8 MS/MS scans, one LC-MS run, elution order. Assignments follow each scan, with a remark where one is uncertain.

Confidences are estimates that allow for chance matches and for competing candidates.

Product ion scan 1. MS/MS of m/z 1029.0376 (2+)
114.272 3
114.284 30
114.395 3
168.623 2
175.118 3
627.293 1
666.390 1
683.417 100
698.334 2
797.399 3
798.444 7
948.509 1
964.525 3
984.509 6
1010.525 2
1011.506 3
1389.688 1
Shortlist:
1) IGNGVNIQDGSVLHTLYEK - tentative
Labelled peaks:
114.272 3 unknown
114.284 30 unknown
114.395 3 unknown
168.623 2 unknown
175.118 3 unknown
627.293 1 unknown
666.390 1 unknown
683.417 100 unknown
698.334 2 unknown
797.399 3 unknown
798.444 7 unknown
948.509 1 unknown
964.525 3 unknown
984.509 6 unknown
1010.525 2 unknown
1011.506 3 unknown
1389.688 1 y12

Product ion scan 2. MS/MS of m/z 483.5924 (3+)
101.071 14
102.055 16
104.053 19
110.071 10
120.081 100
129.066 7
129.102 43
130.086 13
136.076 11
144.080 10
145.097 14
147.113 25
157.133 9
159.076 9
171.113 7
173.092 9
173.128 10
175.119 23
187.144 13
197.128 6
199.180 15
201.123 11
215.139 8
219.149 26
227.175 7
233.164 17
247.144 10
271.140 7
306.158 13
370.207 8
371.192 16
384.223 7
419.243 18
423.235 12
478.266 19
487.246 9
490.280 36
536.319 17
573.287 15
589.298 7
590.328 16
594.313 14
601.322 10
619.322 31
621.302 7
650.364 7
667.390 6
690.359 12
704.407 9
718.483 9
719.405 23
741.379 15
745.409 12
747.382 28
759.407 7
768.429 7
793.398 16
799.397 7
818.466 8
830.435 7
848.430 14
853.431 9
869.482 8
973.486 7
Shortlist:
1) MKDIITGAEALMR - fairly confident
Chemical formula: C61H109N17O19S2
Calculated monoisotopic mass: 1447.7527 Da
Matched intensity: 24%
Order taken from the database: M1-I5
Labelled peaks:
101.071 14 unknown
102.055 16 E immonium
104.053 19 M immonium
110.071 10 unknown
120.081 100 unknown
129.066 7 unknown
129.102 43 unknown
130.086 13 unknown
136.076 11 unknown
144.080 10 unknown
145.097 14 unknown
147.113 25 unknown
157.133 9 unknown
159.076 9 unknown
171.113 7 unknown
173.092 9 unknown
173.128 10 unknown
175.119 23 y1
187.144 13 unknown
197.128 6 unknown
199.180 15 unknown
201.123 11 unknown
215.139 8 unknown
219.149 26 unknown
227.175 7 unknown
233.164 17 unknown
247.144 10 unknown
271.140 7 unknown
306.158 13 y2
370.207 8 unknown
371.192 16 unknown
384.223 7 unknown
419.243 18 y3
423.235 12 unknown
478.266 19 unknown
487.246 9 unknown
490.280 36 y4
536.319 17 unknown
573.287 15 unknown
589.298 7 unknown
590.328 16 unknown
594.313 14 unknown
601.322 10 unknown
619.322 31 y5
621.302 7 unknown
650.364 7 y12-H2O++
667.390 6 unknown
690.359 12 y6
704.407 9 unknown
718.483 9 unknown
719.405 23 unknown
741.379 15 unknown
745.409 12 unknown
747.382 28 y7
759.407 7 b7
768.429 7 unknown
793.398 16 unknown
799.397 7 unknown
818.466 8 unknown
830.435 7 unknown
848.430 14 y8
853.431 9 unknown
869.482 8 unknown
973.486 7 unknown

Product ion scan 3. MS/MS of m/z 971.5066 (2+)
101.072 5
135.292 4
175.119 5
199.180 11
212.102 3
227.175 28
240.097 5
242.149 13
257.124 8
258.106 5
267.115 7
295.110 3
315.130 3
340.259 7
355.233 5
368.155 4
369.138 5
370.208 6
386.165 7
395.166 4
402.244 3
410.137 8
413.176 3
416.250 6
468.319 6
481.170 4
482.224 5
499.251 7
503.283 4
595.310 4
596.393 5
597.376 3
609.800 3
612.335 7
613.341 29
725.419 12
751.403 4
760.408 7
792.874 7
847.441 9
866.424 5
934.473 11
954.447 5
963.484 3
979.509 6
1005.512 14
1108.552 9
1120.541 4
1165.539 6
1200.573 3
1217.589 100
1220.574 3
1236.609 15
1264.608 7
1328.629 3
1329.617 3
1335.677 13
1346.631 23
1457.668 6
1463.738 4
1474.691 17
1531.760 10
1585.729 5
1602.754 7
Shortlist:
1) LLIQQEPDASSFPNGGIR - confident
Chemical formula: C85H136N24O28
Calculated monoisotopic mass: 1940.9956 Da
Matched intensity: 70%
Order taken from the database: P13-N14, G15-I17
Labelled peaks:
101.072 5 Q immonium
135.292 4 unknown
175.119 5 y1
199.180 11 a2
212.102 3 int(PN)
227.175 28 b2
240.097 5 int(QE-H2O)
242.149 13 int(IQ)
257.124 8 int(QQ)
258.106 5 int(QE)
267.115 7 unknown
295.110 3 unknown
315.130 3 unknown
340.259 7 b3
355.233 5 int(LIQ)
368.155 4 int(QQE-H2O)
369.138 5 unknown
370.208 6 int(IQQ)
386.165 7 int(QQE)
395.166 4 unknown
402.244 3 y4
410.137 8 unknown
413.176 3 unknown
416.250 6 unknown
468.319 6 b4
481.170 4 unknown
482.224 5 unknown
499.251 7 int(IQQE)
503.283 4 unknown
595.310 4 unknown
596.393 5 unknown
597.376 3 unknown
609.800 3 unknown
612.335 7 unknown
613.341 29 y6
725.419 12 b6
751.403 4 unknown
760.408 7 y7
792.874 7 y15-H2O++
847.441 9 y8
866.424 5 unknown
934.473 11 y9
954.447 5 unknown
963.484 3 unknown
979.509 6 unknown
1005.512 14 y10
1108.552 9 unknown
1120.541 4 y11
1165.539 6 unknown
1200.573 3 y12-NH3
1217.589 100 y12
1220.574 3 unknown
1236.609 15 unknown
1264.608 7 unknown
1328.629 3 y13-H2O
1329.617 3 y13-NH3
1335.677 13 unknown
1346.631 23 y13
1457.668 6 y14-NH3
1463.738 4 unknown
1474.691 17 y14
1531.760 10 unknown
1585.729 5 y15-NH3
1602.754 7 y15
Probable second peptide in the scan: MYDAQVQELDFTSPTAK (2+), giving b2 295.110, b3 410.137, y4 416.250, y5 503.283, y8 866.424, y9 979.509, y10 1108.552, y11 1236.609, y12 1335.677, y13 1463.738

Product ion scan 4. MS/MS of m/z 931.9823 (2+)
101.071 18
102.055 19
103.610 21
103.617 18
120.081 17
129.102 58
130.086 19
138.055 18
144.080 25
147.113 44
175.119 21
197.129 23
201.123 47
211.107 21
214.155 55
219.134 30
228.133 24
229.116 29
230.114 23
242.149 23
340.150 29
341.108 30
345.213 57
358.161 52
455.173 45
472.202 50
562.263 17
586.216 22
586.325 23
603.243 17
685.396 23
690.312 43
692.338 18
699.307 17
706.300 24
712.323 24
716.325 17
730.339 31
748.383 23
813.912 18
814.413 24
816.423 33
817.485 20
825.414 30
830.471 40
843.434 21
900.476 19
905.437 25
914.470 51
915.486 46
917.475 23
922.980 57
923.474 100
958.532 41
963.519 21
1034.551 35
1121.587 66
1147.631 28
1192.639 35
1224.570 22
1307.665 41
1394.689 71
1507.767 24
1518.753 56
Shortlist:
1) QIDDMLIAKDKEIMTV - fairly confident
Chemical formula: C80H139N19O27S2
Calculated monoisotopic mass: 1861.9529 Da
Matched intensity: 33%
Order taken from the database: Q1-I2, K9-M14, T15-V16
Labelled peaks:
101.071 18 a1
102.055 19 E immonium
103.610 21 unknown
103.617 18 unknown
120.081 17 unknown
129.102 58 unknown
130.086 19 unknown
138.055 18 unknown
144.080 25 unknown
147.113 44 unknown
175.119 21 unknown
197.129 23 unknown
201.123 47 y2-H2O
211.107 21 unknown
214.155 55 a2
219.134 30 y2
228.133 24 unknown
229.116 29 unknown
230.114 23 unknown
242.149 23 b2
340.150 29 b3-NH3
341.108 30 unknown
345.213 57 unknown
358.161 52 unknown
455.173 45 b4-NH3
472.202 50 b4
562.263 17 unknown
586.216 22 b5-NH3
586.325 23 unknown
603.243 17 b5
685.396 23 unknown
690.312 43 unknown
692.338 18 b12-NH3++
699.307 17 unknown
706.300 24 unknown
712.323 24 unknown
716.325 17 b6
730.339 31 unknown
748.383 23 unknown
813.912 18 b14-H2O++
814.413 24 b14-H2O++ M+1
816.423 33 unknown
817.485 20 unknown
825.414 30 unknown
830.471 40 unknown
843.434 21 unknown
900.476 19 unknown
905.437 25 unknown
914.470 51 unknown
915.486 46 unknown
917.475 23 unknown
922.980 57 parent-H2O++
923.474 100 parent-NH3++
958.532 41 unknown
963.519 21 y8
1034.551 35 y9
1121.587 66 unknown
1147.631 28 y10
1192.639 35 unknown
1224.570 22 unknown
1307.665 41 unknown
1394.689 71 unknown
1507.767 24 unknown
1518.753 56 unknown

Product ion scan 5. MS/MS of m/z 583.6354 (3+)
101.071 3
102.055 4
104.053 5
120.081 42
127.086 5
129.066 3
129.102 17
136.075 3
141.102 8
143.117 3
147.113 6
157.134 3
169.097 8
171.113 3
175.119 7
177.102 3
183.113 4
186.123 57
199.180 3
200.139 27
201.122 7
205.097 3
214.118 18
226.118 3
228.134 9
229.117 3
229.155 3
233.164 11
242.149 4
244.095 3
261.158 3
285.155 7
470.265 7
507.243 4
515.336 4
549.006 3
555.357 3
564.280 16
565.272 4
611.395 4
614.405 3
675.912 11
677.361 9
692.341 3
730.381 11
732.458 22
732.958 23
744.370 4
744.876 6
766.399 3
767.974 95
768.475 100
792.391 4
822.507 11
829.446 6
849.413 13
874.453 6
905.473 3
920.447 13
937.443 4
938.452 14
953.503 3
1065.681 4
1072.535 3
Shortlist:
1) IKVEEMVAGDIGC(cam)TVK - fairly confident
Chemical formula: C74H129N19O25S2
Calculated monoisotopic mass: 1747.8848 Da
Matched intensity: 16%
Order taken from the database: I1-M6, G12-V15
Labelled peaks:
101.071 3 unknown
102.055 4 E immonium
104.053 5 M immonium
120.081 42 unknown
127.086 5 unknown
129.066 3 unknown
129.102 17 y1-H2O
136.075 3 unknown
141.102 8 unknown
143.117 3 unknown
147.113 6 y1
157.134 3 unknown
169.097 8 unknown
171.113 3 unknown
175.119 7 unknown
177.102 3 unknown
183.113 4 unknown
186.123 57 unknown
199.180 3 unknown
200.139 27 unknown
201.122 7 unknown
205.097 3 unknown
214.118 18 unknown
226.118 3 unknown
228.134 9 unknown
229.117 3 unknown
229.155 3 y2-NH3
233.164 11 unknown
242.149 4 unknown
244.095 3 unknown
261.158 3 unknown
285.155 7 unknown
470.265 7 unknown
507.243 4 unknown
515.336 4 unknown
549.006 3 unknown
555.357 3 unknown
564.280 16 y5
565.272 4 unknown
611.395 4 unknown
614.405 3 unknown
675.912 11 unknown
677.361 9 y6
692.341 3 unknown
730.381 11 b6
732.458 22 unknown
732.958 23 unknown
744.370 4 unknown
744.876 6 unknown
766.399 3 unknown
767.974 95 unknown
768.475 100 unknown
792.391 4 y7
822.507 11 unknown
829.446 6 b7
849.413 13 y8
874.453 6 unknown
905.473 3 unknown
920.447 13 y9
937.443 4 unknown
938.452 14 unknown
953.503 3 unknown
1065.681 4 unknown
1072.535 3 b10

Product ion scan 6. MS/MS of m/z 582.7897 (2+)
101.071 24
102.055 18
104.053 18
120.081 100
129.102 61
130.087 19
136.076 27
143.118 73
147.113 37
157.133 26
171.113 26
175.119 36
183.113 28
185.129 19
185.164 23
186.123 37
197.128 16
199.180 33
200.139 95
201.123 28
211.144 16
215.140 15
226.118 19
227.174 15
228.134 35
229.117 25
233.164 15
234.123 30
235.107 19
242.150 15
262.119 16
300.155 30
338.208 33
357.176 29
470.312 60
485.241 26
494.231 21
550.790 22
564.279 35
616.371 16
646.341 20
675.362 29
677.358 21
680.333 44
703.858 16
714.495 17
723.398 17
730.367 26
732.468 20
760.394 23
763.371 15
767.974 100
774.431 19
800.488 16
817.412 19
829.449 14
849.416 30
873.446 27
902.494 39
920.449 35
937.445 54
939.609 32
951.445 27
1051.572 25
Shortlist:
1) NLGDIM(ox)NLMK - tentative
2) NLGDIMNLM(ox)K - doubtful
These differ only in where the modification sits.
Labelled peaks under the best match:
101.071 24 unknown
102.055 18 unknown
104.053 18 M immonium
120.081 100 unknown
129.102 61 y1-H2O
130.087 19 y1-NH3
136.076 27 unknown
143.118 73 unknown
147.113 37 y1
157.133 26 unknown
171.113 26 unknown
175.119 36 unknown
183.113 28 unknown
185.129 19 unknown
185.164 23 unknown
186.123 37 unknown
197.128 16 unknown
199.180 33 unknown
200.139 95 a2
201.123 28 unknown
211.144 16 unknown
215.140 15 unknown
226.118 19 unknown
227.174 15 unknown
228.134 35 b2
229.117 25 unknown
233.164 15 unknown
234.123 30 unknown
235.107 19 unknown
242.150 15 unknown
262.119 16 unknown
300.155 30 unknown
338.208 33 unknown
357.176 29 unknown
470.312 60 unknown
485.241 26 unknown
494.231 21 unknown
550.790 22 parent-CH4SO++
564.279 35 unknown
616.371 16 unknown
646.341 20 unknown
675.362 29 unknown
677.358 21 unknown
680.333 44 unknown
703.858 16 unknown
714.495 17 unknown
723.398 17 unknown
730.367 26 unknown
732.468 20 unknown
760.394 23 unknown
763.371 15 unknown
767.974 100 unknown
774.431 19 unknown
800.488 16 unknown
817.412 19 unknown
829.449 14 unknown
849.416 30 unknown
873.446 27 y8-CH4SO
902.494 39 unknown
920.449 35 unknown
937.445 54 y8
939.609 32 unknown
951.445 27 unknown
1051.572 25 unknown
Probable second peptide in the scan: IKVEEMVAGDIGC(cam)TVK (3+), giving y5 564.279, b7 829.449, y8 849.416, y9 920.449

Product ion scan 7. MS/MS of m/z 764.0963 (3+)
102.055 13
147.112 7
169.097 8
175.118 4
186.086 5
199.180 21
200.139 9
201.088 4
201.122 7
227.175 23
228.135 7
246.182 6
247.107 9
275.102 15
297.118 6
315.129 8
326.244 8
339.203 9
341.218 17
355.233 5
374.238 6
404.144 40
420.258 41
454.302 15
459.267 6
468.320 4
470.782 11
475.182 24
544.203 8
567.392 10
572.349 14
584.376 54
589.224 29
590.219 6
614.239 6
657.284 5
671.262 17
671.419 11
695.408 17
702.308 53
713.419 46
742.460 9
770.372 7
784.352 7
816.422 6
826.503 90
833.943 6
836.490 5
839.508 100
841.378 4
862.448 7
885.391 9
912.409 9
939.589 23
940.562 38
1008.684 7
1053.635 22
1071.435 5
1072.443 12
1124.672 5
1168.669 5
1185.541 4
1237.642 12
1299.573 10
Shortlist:
1) IIVAGIGPGSEQDITPAVLNAVR - confident
Chemical formula: C101H172N28O32
Calculated monoisotopic mass: 2289.2692 Da
Matched intensity: 40%
Order taken from the database: A4-G5, P8-Q12, N20-V22
Labelled peaks:
102.055 13 E immonium
147.112 7 unknown
169.097 8 unknown
175.118 4 y1
186.086 5 unknown
199.180 21 a2
200.139 9 unknown
201.088 4 unknown
201.122 7 unknown
227.175 23 b2
228.135 7 int(VAG)
246.182 6 unknown
247.107 9 unknown
275.102 15 unknown
297.118 6 unknown
315.129 8 unknown
326.244 8 b3
339.203 9 unknown
341.218 17 int(IVAG)
355.233 5 unknown
374.238 6 unknown
404.144 40 unknown
420.258 41 y8++
454.302 15 b5
459.267 6 y4
468.320 4 unknown
470.782 11 y9++
475.182 24 unknown
544.203 8 unknown
567.392 10 b6
572.349 14 y5
584.376 54 unknown
589.224 29 unknown
590.219 6 unknown
614.239 6 int(PGSEQD)
657.284 5 unknown
671.262 17 unknown
671.419 11 y6
695.408 17 unknown
702.308 53 unknown
713.419 46 unknown
742.460 9 y7
770.372 7 unknown
784.352 7 unknown
816.422 6 unknown
826.503 90 unknown
833.943 6 y16++
836.490 5 unknown
839.508 100 y8
841.378 4 unknown
862.448 7 y17++
885.391 9 unknown
912.409 9 unknown
939.589 23 unknown
940.562 38 y9
1008.684 7 unknown
1053.635 22 y10
1071.435 5 unknown
1072.443 12 unknown
1124.672 5 unknown
1168.669 5 y11
1185.541 4 unknown
1237.642 12 b13
1299.573 10 unknown

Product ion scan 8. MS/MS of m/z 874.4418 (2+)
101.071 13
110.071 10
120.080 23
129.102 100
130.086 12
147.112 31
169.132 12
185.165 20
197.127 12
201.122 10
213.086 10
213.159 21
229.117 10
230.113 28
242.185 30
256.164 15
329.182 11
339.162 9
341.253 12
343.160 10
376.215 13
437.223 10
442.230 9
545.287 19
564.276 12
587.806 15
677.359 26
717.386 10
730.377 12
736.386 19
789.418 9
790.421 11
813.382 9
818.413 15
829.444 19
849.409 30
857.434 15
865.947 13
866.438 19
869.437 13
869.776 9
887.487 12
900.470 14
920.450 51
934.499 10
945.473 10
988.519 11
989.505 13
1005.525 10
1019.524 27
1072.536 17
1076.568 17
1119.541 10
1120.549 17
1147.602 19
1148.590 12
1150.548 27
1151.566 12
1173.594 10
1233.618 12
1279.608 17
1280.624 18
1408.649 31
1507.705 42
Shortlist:
1) FGDPVLMAQLMPDVSK - fairly confident
Chemical formula: C78H126N18O23S2
Calculated monoisotopic mass: 1746.8685 Da
Matched intensity: 22%
Order taken from the database: F1-L6, A8-Q9, P12-S15
Labelled peaks:
101.071 13 Q immonium
110.071 10 unknown
120.080 23 F immonium
129.102 100 y1-H2O
130.086 12 y1-NH3
147.112 31 y1
169.132 12 unknown
185.165 20 unknown
197.127 12 unknown
201.122 10 unknown
213.086 10 unknown
213.159 21 unknown
229.117 10 unknown
230.113 28 unknown
242.185 30 unknown
256.164 15 unknown
329.182 11 unknown
339.162 9 unknown
341.253 12 unknown
343.160 10 unknown
376.215 13 unknown
437.223 10 unknown
442.230 9 unknown
545.287 19 y5
564.276 12 unknown
587.806 15 unknown
677.359 26 unknown
717.386 10 unknown
730.377 12 unknown
736.386 19 unknown
789.418 9 y7
790.421 11 unknown
813.382 9 b8-H2O
818.413 15 unknown
829.444 19 unknown
849.409 30 unknown
857.434 15 unknown
865.947 13 unknown
866.438 19 unknown
869.437 13 unknown
869.776 9 unknown
887.487 12 unknown
900.470 14 unknown
920.450 51 unknown
934.499 10 unknown
945.473 10 unknown
988.519 11 y9
989.505 13 unknown
1005.525 10 unknown
1019.524 27 unknown
1072.536 17 b10
1076.568 17 unknown
1119.541 10 y10
1120.549 17 unknown
1147.602 19 unknown
1148.590 12 unknown
1150.548 27 unknown
1151.566 12 unknown
1173.594 10 unknown
1233.618 12 unknown
1279.608 17 unknown
1280.624 18 unknown
1408.649 31 unknown
1507.705 42 unknown
Probable second peptide in the scan: IKVEEMVAGDIGC(cam)TVK (2+), giving b2 242.185, b3 341.253, y5 564.276, y6 677.359, b6 730.377, b7 829.444, y8 849.409, y9 920.450, y11 1150.548, y14 1507.705

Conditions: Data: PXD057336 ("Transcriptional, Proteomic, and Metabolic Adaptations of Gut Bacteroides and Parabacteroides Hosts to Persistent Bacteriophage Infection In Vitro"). The proteins underwent trypsin digestion. These are HCD spectra acquired on Orbitrap Exploris 480.